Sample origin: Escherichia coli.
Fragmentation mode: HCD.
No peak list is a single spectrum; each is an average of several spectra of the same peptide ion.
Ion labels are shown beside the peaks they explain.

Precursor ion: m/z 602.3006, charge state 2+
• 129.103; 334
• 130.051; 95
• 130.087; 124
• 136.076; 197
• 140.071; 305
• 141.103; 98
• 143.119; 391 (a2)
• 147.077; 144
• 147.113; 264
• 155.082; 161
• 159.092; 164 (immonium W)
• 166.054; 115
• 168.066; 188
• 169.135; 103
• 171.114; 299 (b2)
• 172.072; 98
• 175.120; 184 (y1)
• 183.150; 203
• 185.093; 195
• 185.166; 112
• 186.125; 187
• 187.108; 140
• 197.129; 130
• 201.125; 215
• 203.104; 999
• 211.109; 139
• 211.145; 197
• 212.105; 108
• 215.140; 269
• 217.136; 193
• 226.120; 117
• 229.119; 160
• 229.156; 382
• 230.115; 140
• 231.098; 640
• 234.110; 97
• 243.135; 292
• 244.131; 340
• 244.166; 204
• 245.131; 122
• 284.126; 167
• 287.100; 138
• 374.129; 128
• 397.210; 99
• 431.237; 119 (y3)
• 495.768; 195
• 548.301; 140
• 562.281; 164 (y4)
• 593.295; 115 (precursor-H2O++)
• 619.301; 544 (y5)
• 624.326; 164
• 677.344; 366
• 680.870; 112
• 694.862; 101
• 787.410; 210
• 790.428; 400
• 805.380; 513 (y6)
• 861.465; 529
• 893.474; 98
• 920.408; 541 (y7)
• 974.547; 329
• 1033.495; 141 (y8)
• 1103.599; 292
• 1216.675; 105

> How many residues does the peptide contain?
10 residues.

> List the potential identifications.
GLLDWGMQQR, probability 0.99

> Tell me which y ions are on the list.
y1, y3, y4, y5, y6, y7 and y8.